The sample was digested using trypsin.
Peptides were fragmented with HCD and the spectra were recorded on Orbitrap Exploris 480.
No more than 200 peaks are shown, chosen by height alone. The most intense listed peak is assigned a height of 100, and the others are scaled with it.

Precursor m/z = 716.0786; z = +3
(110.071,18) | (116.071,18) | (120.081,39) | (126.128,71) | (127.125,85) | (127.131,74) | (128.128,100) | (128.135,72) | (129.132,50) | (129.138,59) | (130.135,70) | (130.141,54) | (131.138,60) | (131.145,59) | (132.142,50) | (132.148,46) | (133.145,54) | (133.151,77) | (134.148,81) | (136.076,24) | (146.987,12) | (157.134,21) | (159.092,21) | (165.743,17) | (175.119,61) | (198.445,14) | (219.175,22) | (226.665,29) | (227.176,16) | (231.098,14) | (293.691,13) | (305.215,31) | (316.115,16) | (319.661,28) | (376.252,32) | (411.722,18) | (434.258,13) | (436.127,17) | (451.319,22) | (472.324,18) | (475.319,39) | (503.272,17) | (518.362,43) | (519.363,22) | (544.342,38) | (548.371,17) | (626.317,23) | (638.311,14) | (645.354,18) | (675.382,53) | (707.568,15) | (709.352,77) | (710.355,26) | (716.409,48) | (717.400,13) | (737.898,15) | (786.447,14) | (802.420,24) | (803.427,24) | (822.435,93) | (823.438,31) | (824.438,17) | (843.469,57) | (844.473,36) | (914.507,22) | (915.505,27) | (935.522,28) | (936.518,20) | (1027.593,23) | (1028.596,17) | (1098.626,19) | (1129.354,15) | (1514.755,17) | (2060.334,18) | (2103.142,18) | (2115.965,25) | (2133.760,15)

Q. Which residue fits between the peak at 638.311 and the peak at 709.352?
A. The step is 71.041; alanine (A) has residue mass 71.037 and matches it.

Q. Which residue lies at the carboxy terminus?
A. That is arginine (R).

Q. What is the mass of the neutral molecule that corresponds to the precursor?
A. 2145.214 Da, the result of (m/z minus 1.00728) times 3.

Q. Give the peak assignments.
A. 126.128 is reporter ion, 127.125 is reporter ion, 127.131 is reporter ion, 128.128 is reporter ion, 128.135 is reporter ion, 129.132 is reporter ion, 129.138 is reporter ion, 130.135 is reporter ion, 130.141 is reporter ion, 131.138 is reporter ion, 131.145 is reporter ion, 132.142 is reporter ion, 132.148 is reporter ion, 133.145 is reporter ion, 133.151 is reporter ion, 134.148 is reporter ion, 175.119 is y1, 305.215 is whole tag, 472.324 is y4, 638.311 is b3, 645.354 is b4-CH4SO, 709.352 is b4, 710.355 is b4 13C, 786.447 is y7, 822.435 is b5, 823.438 is b5 13C, 824.438 is b5 13C2, 843.469 is y8, 844.473 is y8 13C, 914.507 is y9, 935.522 is b6, 936.518 is b6 13C, 1027.593 is y10, 1028.596 is y10 13C, 1098.626 is y11

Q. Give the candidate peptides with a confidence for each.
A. [TMTpro]-M[Oxidation]ADAIILAIAGGQELLAR - 99%

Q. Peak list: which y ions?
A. y1, y4, y7, y8, y9, y10 and y11.

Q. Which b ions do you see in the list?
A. b3, b4, b5 and b6.